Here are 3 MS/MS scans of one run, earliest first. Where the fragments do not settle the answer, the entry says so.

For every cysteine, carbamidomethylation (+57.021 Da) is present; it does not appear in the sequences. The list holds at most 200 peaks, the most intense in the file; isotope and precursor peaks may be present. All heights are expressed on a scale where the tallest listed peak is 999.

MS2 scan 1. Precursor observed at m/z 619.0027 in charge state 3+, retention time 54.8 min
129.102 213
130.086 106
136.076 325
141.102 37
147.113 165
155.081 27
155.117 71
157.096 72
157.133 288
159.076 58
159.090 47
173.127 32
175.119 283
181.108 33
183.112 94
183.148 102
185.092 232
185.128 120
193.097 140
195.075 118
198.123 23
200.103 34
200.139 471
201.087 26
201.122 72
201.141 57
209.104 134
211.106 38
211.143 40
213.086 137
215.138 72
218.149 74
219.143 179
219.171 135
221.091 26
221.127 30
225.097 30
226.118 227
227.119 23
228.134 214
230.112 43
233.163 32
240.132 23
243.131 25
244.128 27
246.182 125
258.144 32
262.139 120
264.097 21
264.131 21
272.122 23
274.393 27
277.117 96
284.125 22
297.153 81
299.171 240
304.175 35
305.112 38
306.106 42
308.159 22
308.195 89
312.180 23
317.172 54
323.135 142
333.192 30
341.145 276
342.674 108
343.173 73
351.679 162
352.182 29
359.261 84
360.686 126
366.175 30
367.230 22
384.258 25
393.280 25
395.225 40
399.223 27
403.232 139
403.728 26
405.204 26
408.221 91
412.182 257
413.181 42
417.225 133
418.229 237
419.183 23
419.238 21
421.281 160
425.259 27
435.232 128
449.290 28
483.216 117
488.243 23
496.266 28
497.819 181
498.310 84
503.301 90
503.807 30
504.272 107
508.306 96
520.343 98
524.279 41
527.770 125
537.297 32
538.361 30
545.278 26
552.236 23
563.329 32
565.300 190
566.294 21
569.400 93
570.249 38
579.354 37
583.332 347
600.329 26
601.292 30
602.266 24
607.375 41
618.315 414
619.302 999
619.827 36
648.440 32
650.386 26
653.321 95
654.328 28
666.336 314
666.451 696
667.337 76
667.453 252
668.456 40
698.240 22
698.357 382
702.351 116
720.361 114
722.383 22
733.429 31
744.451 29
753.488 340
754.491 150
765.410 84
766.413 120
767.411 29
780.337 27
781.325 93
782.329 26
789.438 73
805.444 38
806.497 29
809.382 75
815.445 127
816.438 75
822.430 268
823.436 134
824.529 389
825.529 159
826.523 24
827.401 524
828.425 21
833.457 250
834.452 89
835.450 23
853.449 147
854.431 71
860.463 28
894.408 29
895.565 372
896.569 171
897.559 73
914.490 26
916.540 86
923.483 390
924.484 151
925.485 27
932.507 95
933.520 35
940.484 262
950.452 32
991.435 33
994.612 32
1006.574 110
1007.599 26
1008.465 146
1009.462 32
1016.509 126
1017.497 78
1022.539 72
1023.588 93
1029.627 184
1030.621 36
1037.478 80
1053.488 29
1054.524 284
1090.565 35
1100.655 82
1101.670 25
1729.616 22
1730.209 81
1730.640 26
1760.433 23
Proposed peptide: PISHPTSLVTGVTFGVDK
Posterior probability: 99%
Theoretical neutral mass: 1853.9887 Da
Observed mass: 1853.986 Da
Identified fragments:
ion	m/z
y1-H2O+	129.102
y1-NH3+	130.086
y1+	147.113
y3++	181.108
a2+	183.148
b2+	211.143
internal-VTG-H2O	240.132
y2-H2O+	244.128
internal-VTG	258.144
y2+	262.139
internal-GVD	272.122
b6-H2O++	308.159
b6++	317.172
b7-H2O++	351.679
b7-H2O++ 13C	352.182
b7++	360.686
internal-PTSL	399.223
b8-H2O++	408.221
b8++	417.225
y4+	418.229
b4+	435.232
y5+	565.300
y6+	666.336
y6+ 13C	667.337
b7-H2O+	702.351
b7+	720.361
y7+	765.410
b8-H2O+	815.445
y8+	822.430
y8+ 13C	823.436
b8+	833.457
b9-H2O+	914.490
y9+	923.483
y9+ 13C	924.484
y9+ 13C2	925.485
b9+	932.507
y10+	1022.539
b11+	1090.565

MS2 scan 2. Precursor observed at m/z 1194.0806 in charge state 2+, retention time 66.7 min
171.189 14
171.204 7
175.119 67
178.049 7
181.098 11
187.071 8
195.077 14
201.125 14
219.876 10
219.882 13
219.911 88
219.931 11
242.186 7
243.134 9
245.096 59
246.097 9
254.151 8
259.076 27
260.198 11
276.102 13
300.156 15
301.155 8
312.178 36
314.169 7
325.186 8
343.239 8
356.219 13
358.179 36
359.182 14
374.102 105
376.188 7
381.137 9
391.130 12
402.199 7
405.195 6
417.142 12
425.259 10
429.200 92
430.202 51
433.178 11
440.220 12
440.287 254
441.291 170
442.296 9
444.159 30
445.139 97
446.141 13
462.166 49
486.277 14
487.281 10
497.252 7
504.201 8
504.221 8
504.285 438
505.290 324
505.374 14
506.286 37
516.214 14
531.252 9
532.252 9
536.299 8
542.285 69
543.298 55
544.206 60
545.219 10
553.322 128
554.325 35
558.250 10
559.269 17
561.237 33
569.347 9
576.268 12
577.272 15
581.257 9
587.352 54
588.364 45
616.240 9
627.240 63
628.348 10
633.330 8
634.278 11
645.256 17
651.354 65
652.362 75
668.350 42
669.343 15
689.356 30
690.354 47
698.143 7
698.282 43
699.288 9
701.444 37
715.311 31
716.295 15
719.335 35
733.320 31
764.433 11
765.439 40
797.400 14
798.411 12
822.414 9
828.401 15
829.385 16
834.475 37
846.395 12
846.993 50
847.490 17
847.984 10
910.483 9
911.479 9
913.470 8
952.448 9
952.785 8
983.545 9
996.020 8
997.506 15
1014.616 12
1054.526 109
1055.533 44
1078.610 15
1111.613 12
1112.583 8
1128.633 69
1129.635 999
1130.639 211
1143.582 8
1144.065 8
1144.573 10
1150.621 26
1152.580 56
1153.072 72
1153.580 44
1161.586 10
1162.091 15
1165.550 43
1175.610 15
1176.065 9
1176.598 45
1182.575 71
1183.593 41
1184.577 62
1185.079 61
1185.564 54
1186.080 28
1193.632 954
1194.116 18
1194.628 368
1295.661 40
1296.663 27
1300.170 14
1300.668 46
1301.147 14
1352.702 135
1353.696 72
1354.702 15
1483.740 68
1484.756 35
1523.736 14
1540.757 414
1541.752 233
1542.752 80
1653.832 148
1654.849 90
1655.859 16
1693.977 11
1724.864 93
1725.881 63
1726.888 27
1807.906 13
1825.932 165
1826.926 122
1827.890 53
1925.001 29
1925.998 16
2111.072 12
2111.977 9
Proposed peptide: QM[Oxidation]DAVTAIGMGLQGSLEDQLHR as its M+1 isotope
Posterior probability: 99%
Theoretical neutral mass: 2385.1417 Da
Observed mass: 2386.147 Da (M+1 peak)
Identified fragments:
ion	m/z
y1+	175.119
b2-NH3+	259.076
b2+	276.102
y2+	312.178
b3-NH3+	374.102
b3+	391.130
y3+	425.259
internal-M[Oxidation]DAV	433.178
b4-H2O+	444.159
b4-NH3+	445.139
b4-NH3+ 13C	446.141
b4+	462.166
y4-NH3+	536.299
b5-NH3+	544.206
y4+	553.322
y4+ 13C	554.325
b5+	561.237
b6-NH3+	645.256
y5+	668.350
b7-H2O+	715.311
b7-NH3+	716.295
b7+	733.320
y6+	797.400
b8-H2O+	828.401
b8-NH3+	829.385
b8+	846.395
y7+	910.483
y7+ 13C	911.479
y17++	913.470
y8+	997.506
y9+	1054.526
y9+ 13C	1055.533
precursor-CH4SO++	1161.586
precursor-CH4SO++ 13C	1162.091
y10-NH3+	1165.550
y10+	1182.575
precursor-H2O++	1184.577
precursor-H2O++ 13C	1185.079
y11+	1295.661
y11+ 13C	1296.663
y12+	1352.702
y12+ 13C	1353.696
y12+ 13C2	1354.702
y13+	1483.740
y14-NH3+	1523.736
y14+	1540.757
y14+ 13C	1541.752
y14+ 13C2	1542.752
y15+	1653.832
y15+ 13C	1654.849
y15+ 13C2	1655.859
y16+	1724.864
y16+ 13C	1725.881
y16+ 13C2	1726.888
y17-H2O+	1807.906
y17+	1825.932
y17+ 13C	1826.926
y18+	1925.001
y18+ 13C	1925.998
y20+	2111.072

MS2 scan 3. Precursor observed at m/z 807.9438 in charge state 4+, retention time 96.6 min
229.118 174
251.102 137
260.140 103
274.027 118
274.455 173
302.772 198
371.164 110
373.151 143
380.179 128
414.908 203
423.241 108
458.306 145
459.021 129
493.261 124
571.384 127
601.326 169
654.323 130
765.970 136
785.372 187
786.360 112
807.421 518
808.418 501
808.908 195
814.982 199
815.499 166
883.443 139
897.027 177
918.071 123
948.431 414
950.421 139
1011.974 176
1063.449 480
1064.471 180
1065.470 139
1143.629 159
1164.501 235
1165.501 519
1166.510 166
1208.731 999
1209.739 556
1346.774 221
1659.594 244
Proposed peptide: DITSGELLLSDYQYVIAHPNILAELVALR as its M+2 isotope
Posterior probability: 60%
Next best: something unlisted (prob. 40%)
Observed mass: 3227.746 Da (M+2 peak)
Identified fragments:
ion	m/z
b2+	229.118
y4+	458.306
y5+	571.384
y15++	814.982
y11+	1208.731
y11+ 13C	1209.739

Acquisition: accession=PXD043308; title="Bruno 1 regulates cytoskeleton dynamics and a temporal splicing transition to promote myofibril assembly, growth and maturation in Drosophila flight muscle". Organism(s): Drosophila melanogaster. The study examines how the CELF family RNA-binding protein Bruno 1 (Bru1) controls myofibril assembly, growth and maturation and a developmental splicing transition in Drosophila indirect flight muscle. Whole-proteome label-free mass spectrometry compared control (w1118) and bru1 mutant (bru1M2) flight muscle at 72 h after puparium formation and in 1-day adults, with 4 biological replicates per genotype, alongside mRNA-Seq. Sample conditions: material: flight muscle. The digest was prepared with trypsin. Mass spectrometer: Q Exactive HF. Fragmentation method: HCD.